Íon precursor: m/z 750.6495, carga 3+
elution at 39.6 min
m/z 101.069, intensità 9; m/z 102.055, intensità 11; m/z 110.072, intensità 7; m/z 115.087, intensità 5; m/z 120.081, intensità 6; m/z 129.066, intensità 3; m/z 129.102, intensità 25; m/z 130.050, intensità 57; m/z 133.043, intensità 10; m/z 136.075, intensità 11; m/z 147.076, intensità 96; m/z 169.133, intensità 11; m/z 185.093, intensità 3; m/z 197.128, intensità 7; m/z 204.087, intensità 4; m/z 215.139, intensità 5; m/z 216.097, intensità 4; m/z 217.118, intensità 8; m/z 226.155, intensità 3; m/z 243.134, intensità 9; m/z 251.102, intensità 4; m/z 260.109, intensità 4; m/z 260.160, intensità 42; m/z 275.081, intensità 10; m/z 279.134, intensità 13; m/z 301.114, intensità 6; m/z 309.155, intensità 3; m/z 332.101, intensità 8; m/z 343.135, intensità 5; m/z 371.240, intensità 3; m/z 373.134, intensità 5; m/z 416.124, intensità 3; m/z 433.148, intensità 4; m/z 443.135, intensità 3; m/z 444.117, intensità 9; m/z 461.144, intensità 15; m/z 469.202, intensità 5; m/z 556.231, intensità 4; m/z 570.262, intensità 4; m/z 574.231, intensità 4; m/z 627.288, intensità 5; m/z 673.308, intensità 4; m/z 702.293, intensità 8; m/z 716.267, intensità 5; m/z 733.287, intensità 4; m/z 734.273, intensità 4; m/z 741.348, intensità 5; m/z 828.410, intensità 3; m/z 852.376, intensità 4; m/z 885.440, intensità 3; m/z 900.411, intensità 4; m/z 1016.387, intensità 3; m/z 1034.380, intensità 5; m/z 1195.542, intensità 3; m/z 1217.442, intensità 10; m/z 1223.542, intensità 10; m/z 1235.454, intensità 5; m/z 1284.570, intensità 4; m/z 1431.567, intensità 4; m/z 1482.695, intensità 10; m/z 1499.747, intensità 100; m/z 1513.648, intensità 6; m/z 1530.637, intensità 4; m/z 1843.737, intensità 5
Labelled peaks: 101.069 imm. Q, 102.055 a1, 129.066 y1-H2O, 130.050 y1-NH3, 133.043 imm. C(cam), 147.076 y1, 169.133 int PV-CO, 197.128 int PV, 216.097 a3, 243.134 y2-NH3, 260.160 y2, 275.081 int C[Carbamidomethyl]N, 301.114 int QGD, 332.101 int C[Carbamidomethyl]NG, 433.148 int SC[Carbamidomethyl]QG, 461.144 int C[Carbamidomethyl]QGD, 469.202 b5-H2O, 556.231 b6-H2O, 627.288 int PVVC[Carbamidomethyl]NG, 702.293 y6-H2O, 716.267 b7-H2O, 734.273 b7, 900.411 y8-H2O, 1034.380 b10, 1217.442 b13-H2O, 1235.454 b13, 1431.567 b15, 1530.637 b16, 1843.737 b19-H2O
Top candidate: EGGKDSC[Carbamidomethyl]QGDSGGPVVC[Carbamidomethyl]NGELQ - highly likely
Calculated mass: 2248.9325 Da
Precursor mass error: -2.6 ppm
Precursor neutral mass: 2248.927 Da
Order not fixed by the main ion series: E1-C7, Q8-D10, S11-G13, P14-V15, C17-E20

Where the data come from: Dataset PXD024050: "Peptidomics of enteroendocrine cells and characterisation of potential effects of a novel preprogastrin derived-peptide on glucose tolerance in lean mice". The sample derives from Mus musculus. The peptides under study were measured in the absence of a protease digestion step. Data were collected on Q Exactive.